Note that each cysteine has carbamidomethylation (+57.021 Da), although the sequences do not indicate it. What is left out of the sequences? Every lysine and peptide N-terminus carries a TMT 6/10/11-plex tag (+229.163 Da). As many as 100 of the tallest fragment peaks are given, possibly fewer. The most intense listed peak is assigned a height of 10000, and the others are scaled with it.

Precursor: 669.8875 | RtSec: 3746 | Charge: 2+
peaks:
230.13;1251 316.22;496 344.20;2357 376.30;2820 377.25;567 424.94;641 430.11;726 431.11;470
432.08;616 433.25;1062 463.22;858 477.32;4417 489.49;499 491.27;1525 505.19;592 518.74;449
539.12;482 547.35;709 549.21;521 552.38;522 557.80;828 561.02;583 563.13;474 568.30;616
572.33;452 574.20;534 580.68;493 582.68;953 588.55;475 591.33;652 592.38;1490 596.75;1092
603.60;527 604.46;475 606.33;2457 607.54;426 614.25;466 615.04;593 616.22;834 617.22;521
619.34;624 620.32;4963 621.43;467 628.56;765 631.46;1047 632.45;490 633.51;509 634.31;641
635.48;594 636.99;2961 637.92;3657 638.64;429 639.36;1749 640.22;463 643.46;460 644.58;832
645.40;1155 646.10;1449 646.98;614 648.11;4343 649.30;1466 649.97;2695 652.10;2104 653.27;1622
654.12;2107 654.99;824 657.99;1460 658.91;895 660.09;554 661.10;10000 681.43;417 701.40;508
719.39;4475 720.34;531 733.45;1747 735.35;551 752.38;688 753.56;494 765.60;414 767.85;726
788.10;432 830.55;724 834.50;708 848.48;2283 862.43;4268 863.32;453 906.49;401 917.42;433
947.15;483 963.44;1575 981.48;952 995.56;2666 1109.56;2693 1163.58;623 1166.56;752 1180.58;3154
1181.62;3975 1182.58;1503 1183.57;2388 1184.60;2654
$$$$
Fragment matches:
m/z 376.30: y1 +K
m/z 477.32: y2 +T
m/z 606.33: y3 +E
m/z 719.39: y4 +L
m/z 848.48: y5 +E
m/z 995.56: y6 +F
m/z 344.20: b1 +N
m/z 491.27: b2 +F
m/z 620.32: b3 +E
m/z 733.45: b4 +L
m/z 862.43: b5 +E
m/z 963.44: b6 +T
m/z 701.40: y4-H2O
m/z 830.55: y5-H2O
m/z 316.22: a1
m/z 463.22: a2
m/z 592.38: a3
m/z 661.10: p-H2O^2+
m/z 377.25: y1 isotope
m/z 621.43: b3 isotope
m/z 720.34: y4 isotope
m/z 863.32: b5 isotope
Plausible peptides:
#1 NFELETK | 99%
Share of listed intensity explained: 39%
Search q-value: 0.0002
Taxon: Homo sapiens
Precursor neutral mass: 1337.760 Da

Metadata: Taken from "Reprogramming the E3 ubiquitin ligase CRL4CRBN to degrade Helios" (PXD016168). The sample is from Homo sapiens. Peptides were generated by digestion with trypsin. MS instrument: Orbitrap Fusion Lumos | fragmentation: CID. MS2 resolution: low (0.5 m/z tolerance).